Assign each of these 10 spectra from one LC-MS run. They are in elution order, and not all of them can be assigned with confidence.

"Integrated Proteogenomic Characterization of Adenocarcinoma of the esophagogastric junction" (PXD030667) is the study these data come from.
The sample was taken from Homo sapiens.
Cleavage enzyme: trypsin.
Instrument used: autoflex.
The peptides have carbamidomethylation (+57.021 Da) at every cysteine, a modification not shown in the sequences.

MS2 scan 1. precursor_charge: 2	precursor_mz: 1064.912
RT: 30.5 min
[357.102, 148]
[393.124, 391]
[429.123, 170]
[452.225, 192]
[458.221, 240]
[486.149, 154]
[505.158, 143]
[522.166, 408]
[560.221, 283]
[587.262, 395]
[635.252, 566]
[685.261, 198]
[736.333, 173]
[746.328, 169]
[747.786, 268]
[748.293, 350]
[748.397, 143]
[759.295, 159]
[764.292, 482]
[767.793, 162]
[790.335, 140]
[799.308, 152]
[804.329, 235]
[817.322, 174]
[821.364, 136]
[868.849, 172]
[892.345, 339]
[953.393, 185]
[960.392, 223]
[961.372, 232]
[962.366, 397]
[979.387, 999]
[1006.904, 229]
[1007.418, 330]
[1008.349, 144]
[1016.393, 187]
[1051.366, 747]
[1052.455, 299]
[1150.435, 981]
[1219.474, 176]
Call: IHSNSSS(ph)EEVSQELESDDG - very low, 25% / IHSNSS(ph)SEEVSQELESDDG - very low, 25% / IHSNS(ph)SSEEVSQELESDDG - very low, 25% / IHS(ph)NSSSEEVSQELESDDG - very low, 10%
The doubt is over which residue is modified.
Protein match: PTB-containing, cubilin and LRP1-interacting protein (PID1, Q7Z2X4)
Fragment ions, taking the likeliest candidate:
979.39 → y9
1150.44 → b10
1051.37 → b9
635.25 → y6
764.29 → y7
522.17 → y5
393.12 → y4
748.29 → b13++ isotope
892.35 → y8
1052.46 → b10-H3PO4
747.79 → b13++
458.22 → int SQEL
804.33 → b14++
961.37 → y9-H2O
452.23 → b4
953.39 → b9-H3PO4
868.85 → b15++

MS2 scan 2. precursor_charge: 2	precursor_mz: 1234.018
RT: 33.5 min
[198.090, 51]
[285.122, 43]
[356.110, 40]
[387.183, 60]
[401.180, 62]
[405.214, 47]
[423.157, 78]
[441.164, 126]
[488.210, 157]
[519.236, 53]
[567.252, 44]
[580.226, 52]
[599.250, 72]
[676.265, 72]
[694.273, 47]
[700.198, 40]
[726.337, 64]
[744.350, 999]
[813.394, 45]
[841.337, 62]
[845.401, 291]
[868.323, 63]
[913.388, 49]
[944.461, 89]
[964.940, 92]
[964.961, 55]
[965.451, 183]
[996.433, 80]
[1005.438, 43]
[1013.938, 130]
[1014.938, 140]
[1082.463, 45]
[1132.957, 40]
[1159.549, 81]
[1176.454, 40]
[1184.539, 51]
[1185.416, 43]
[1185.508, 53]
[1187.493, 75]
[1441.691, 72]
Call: (pyro)-QGGSQPSSFS(ph)PGQSQVTPQDQEK - low, 40% / (pyro)-QGGSQPSS(ph)FSPGQSQVTPQDQEK - very low, 30% / (pyro)-QGGSQPS(ph)SFSPGQSQVTPQDQEK - very low, 20%
The doubt is over which residue is modified.
Protein match: Cleavage stimulation factor subunit 2 tau variant (CSTF2T, Q9H0L4)
Fragment ions, taking the likeliest candidate:
744.35 → y6
845.40 → y7
1013.94 → y18++
441.16 → b5
944.46 → y8
1159.55 → y10
423.16 → b5-H2O
1441.69 → y13
726.34 → y6-H2O
841.34 → b9-H2O
387.18 → y3-NH3
964.96 → y18-H3PO4++
519.24 → y4
198.09 → a3
913.39 → y16-NH3++
694.27 → b8-H2O
1082.46 → b12-H3PO4
1005.44 → y18-NH3++

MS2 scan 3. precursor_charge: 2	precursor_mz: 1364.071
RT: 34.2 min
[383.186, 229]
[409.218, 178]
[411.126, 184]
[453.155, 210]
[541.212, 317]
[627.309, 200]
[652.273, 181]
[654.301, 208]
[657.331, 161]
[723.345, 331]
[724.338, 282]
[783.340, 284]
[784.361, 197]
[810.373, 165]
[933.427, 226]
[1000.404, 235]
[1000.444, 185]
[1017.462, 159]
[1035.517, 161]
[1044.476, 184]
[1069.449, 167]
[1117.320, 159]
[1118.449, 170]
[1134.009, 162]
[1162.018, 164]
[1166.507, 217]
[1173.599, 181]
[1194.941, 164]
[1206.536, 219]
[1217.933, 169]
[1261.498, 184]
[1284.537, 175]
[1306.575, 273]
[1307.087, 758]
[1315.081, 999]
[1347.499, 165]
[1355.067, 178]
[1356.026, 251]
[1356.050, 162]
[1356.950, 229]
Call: SVCGHLENTSVGNS(ph)PNPSSAENSFR - low, 45% / SVCGHLENTSVGNSPNPS(ph)SAENSFR - very low, 25% / SVCGHLENTS(ph)VGNSPNPSSAENSFR - very low, 10% / SVCGHLENTSVGNSPNPSS(ph)AENSFR - very low, 5% / something else - very low, 15%
The doubt is over which residue is modified.
Protein match: GRAM domain-containing protein 2B (GRAMD2B, Q96HH9)
Fragment ions, taking the likeliest candidate:
1315.08 → prec-H3PO4++
723.35 → y6
541.21 → b5
783.34 → b7
1166.51 → b11-H2O
654.30 → b6
409.22 → y3
1355.07 → prec-H2O++
810.37 → y7

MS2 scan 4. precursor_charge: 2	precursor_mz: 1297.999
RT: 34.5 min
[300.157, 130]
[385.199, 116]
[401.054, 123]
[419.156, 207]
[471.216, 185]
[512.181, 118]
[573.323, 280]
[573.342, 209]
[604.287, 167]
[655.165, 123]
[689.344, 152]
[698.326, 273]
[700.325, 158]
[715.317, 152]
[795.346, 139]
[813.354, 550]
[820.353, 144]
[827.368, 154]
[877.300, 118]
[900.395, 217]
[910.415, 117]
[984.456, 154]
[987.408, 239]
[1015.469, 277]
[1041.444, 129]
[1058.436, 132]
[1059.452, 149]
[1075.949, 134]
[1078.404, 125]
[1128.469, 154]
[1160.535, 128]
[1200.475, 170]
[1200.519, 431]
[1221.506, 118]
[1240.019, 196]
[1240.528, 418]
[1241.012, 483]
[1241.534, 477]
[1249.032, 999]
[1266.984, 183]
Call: unknown

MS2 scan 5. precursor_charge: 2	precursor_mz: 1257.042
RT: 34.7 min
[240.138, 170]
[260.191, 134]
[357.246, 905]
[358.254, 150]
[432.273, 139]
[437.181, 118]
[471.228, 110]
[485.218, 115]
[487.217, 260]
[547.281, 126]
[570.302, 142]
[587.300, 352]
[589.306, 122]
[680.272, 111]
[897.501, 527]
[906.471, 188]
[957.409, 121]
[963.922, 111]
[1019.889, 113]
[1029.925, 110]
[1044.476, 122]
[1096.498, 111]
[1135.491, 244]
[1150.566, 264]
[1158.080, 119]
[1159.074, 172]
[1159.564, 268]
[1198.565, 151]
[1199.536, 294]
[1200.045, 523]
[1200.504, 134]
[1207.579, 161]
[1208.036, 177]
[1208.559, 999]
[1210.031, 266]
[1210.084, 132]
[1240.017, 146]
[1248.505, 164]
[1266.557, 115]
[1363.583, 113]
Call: ISEKEHS(ph)LEDNSS(ph)PNSLEPLK - medium, 70% / ISEKEHS(ph)LEDNS(ph)SPNSLEPLK - very low, 10% / IS(ph)EKEHSLEDNSS(ph)PNSLEPLK - very low, 5% / something else - very low, 15%
The doubt is over which residue is modified.
Protein match: Synaptotagmin-like protein 2 (SYTL2, Q9HCH5)
Fragment ions, taking the likeliest candidate:
357.25 → y3
897.50 → y8
587.30 → b5
906.47 → b8-H3PO4
1208.04 → prec-H3PO4++
1248.51 → b10
260.19 → y2
1200.50 → y20++
1019.89 → y17-NH3++
1363.58 → y12-NH3
1029.93 → b18-H3PO4++

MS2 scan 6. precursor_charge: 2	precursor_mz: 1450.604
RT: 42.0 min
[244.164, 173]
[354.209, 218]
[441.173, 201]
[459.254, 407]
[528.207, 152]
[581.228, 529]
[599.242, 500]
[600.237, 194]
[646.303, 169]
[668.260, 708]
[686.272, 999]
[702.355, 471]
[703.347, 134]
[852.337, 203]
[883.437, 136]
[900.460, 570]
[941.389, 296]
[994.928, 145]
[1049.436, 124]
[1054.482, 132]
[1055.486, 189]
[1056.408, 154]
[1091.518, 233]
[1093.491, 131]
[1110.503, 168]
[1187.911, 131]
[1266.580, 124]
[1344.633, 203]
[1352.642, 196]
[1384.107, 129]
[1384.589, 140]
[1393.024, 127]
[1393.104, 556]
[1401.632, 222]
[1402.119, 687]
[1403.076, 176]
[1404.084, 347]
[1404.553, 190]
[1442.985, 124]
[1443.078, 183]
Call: SHSESASPSALSSS(ph)PNNLS(ph)PTGWSQPK - very low, 35% / SHSESASPSALSS(ph)SPNNLS(ph)PTGWSQPK - very low, 30% / SHSESASPSALS(ph)SSPNNLS(ph)PTGWSQPK - very low, 15% / something else - very low, 20%
The doubt is over which residue is modified.
Fragment ions, taking the likeliest candidate:
686.27 → b7
668.26 → b7-H2O
900.46 → y8
581.23 → b6-H2O
599.24 → b6
702.36 → y6
459.25 → y4
941.39 → b10
1401.63 → prec-H3PO4++
852.34 → b9-H2O
441.17 → b4
244.16 → y2
528.21 → b5
883.44 → y8-NH3
1054.48 → b11
1049.44 → y9-H2O

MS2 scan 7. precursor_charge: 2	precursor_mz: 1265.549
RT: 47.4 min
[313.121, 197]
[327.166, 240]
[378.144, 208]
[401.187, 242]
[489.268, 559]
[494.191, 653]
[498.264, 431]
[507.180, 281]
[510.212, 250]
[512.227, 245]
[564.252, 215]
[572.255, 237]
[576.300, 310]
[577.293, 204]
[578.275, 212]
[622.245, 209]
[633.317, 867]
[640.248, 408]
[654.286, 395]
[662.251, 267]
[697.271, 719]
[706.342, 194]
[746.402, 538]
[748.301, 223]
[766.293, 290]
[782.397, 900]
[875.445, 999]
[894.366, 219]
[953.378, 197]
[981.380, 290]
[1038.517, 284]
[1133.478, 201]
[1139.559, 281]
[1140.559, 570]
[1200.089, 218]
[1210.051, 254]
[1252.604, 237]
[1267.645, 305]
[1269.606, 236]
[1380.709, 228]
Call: (pyro)-QEPSSQGS(ph)QSALQTYELGSENVK - medium, 65% / (pyro)-QEPS(ph)SQGSQSALQTYELGSENVK - very low, 15% / (pyro)-QEPSS(ph)QGSQSALQTYELGSENVK - very low, 10% / (pyro)-QEPSSQGSQS(ph)ALQTYELGSENVK - very low, 10%
The doubt is over which residue is modified.
Protein match: Transmembrane protein 154 (TMEM154, Q6P9G4)
Fragment ions, taking the likeliest candidate:
875.45 → y8
633.32 → y6
697.27 → b7
494.19 → b5-H2O
489.27 → y4
746.40 → y7
640.25 → b6
576.30 → y5
766.29 → b8-H3PO4
981.38 → b10-H3PO4
1038.52 → y9
1139.56 → y10
1210.05 → y22++
1380.71 → y12
894.37 → b9-H3PO4
622.25 → b6-H2O

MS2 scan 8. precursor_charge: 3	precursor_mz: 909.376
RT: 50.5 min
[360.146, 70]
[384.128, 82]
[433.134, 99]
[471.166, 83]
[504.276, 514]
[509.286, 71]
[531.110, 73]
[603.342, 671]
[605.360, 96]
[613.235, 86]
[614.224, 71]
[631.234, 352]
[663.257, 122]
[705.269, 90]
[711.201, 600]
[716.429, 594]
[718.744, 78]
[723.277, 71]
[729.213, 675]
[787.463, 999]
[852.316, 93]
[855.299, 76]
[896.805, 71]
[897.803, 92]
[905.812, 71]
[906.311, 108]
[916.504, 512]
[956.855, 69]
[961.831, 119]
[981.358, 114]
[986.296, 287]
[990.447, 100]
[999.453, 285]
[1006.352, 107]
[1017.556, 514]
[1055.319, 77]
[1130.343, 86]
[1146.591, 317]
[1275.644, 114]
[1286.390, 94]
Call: M(ox)SES(ph)PTPCSGSSFEETEALVNTAAK - medium, 75% / M(ox)S(ph)ESPTPCSGSSFEETEALVNTAAK - very low, 25%
The doubt is over which residue is modified.
Protein match: Transforming acidic coiled-coil-containing protein 2 (TACC2, O95359)
Fragment ions, taking the likeliest candidate:
787.46 → y8
729.21 → b6
603.34 → y6
711.20 → b6-H2O
716.43 → y7
504.28 → y5
1017.56 → y10
916.50 → y9
631.23 → b6-H3PO4
1146.59 → y11
986.30 → b8
999.45 → y19++
1275.64 → y12
990.45 → y19-H2O++
433.13 → b4-H3PO4
1286.39 → b12-H2O
1130.34 → b10
1055.32 → b9-H2O
531.11 → b4
509.29 → y10++

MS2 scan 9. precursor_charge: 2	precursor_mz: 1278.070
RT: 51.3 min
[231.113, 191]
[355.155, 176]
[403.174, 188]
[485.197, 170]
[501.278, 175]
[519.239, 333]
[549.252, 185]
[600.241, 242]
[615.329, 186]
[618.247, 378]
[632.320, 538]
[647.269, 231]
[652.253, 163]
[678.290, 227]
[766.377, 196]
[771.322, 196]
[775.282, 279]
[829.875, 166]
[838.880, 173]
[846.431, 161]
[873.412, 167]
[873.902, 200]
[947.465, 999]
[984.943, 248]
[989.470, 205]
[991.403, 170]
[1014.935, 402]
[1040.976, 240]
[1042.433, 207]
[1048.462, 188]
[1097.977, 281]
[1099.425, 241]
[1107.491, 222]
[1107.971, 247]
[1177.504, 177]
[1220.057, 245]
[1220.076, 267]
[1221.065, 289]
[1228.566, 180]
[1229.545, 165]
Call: MVIQGPSS(ph)PQGEAM(ox)VTDVLEDQK - medium, 75% / MVIQGPS(ph)SPQGEAM(ox)VTDVLEDQK - very low, 10% / something else - very low, 15%
The doubt is over which residue is modified.
Protein match: TP53-binding protein 1 (TP53BP1, Q12888)
Fragment ions, taking the likeliest candidate:
947.47 → y8
632.32 → y5
519.24 → y4
1097.98 → y20-NH3++
1042.43 → y19++
231.11 → b2
829.88 → y15-NH3++
846.43 → y7

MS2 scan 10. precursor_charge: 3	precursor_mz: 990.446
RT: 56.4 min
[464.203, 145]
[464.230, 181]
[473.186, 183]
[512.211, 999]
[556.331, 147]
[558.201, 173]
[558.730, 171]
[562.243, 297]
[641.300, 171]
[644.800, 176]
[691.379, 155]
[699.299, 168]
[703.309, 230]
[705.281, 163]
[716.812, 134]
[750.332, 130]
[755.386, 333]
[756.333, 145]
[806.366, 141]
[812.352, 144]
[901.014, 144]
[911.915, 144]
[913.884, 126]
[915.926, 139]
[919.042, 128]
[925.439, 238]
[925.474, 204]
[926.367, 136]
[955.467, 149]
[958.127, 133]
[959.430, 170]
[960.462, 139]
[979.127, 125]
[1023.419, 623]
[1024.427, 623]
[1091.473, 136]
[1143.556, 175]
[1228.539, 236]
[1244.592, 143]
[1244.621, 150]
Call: EAEALLQSMGLTPES(ph)PIVPPPM(ox)S(ph)PSSK - very low, 35% / EAEALLQSMGLTPES(ph)PIVPPPM(ox)SPSS(ph)K - very low, 10% / EAEALLQSMGLTPES(ph)PIVPPPM(ox)SPS(ph)SK - very low, 5% / something else - low, 50%
The doubt is over which residue is modified.
Fragment ions, taking the likeliest candidate:
512.21 → y9++
1023.42 → y9
1024.43 → y9 isotope
755.39 → b7
925.44 → y9-H3PO4
1228.54 → y22++
1143.56 → b11
1244.62 → b12
955.47 → b9-H2O
926.37 → y8
913.88 → y16++